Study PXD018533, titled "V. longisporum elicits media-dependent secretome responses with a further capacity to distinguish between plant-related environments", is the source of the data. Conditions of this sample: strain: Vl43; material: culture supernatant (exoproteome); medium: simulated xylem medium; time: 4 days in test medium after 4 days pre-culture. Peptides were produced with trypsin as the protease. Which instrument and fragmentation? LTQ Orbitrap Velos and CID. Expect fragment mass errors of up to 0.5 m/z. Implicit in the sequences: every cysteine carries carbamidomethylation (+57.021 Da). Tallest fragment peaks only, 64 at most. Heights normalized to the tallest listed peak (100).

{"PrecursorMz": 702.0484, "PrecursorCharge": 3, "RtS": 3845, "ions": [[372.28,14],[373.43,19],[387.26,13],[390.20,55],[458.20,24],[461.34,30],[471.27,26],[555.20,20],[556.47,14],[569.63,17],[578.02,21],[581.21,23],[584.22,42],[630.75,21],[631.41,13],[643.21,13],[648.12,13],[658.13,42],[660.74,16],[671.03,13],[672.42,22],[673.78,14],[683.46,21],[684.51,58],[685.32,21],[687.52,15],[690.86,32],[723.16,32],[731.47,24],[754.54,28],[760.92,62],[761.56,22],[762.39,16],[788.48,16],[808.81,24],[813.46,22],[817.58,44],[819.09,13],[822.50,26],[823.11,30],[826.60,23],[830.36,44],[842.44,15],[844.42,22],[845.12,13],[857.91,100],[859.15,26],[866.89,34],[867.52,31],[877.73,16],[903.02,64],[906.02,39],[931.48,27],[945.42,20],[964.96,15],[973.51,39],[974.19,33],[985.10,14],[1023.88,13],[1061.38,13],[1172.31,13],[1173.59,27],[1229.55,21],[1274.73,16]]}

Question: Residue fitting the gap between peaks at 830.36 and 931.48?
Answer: Gap 101.12: threonine (T), residue mass 101.05.

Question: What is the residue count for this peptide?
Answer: It has 21 residues.

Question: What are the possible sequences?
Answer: {"SAAAAVLFLTDITGIQAAENK": "secure"}

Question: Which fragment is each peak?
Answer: [(857.91, "b18^2+"), (760.92, "y14^2+"), (390.20, "y3"), (830.36, "y8"), (817.58, "y15^2+"), (584.22, "b7"), (973.51, "y19^2+"), (866.89, "y16^2+"), (723.16, "b15^2+"), (461.34, "y4"), (931.48, "y9"), (1173.59, "b12"), (471.27, "b6"), (822.50, "b17^2+"), (731.47, "b8"), (844.42, "b9"), (813.46, "y8-NH3 or b17-H2O^2+"), (630.75, "y12^2+"), (945.42, "b10"), (1274.73, "b13"), (687.52, "y13^2+"), (372.28, "b5"), (643.21, "y6-NH3"), (387.26, "y7^2+")]

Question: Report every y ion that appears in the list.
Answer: y3, y4, y7, y8, y9, y12, y13, y14, y15, y16 and y19.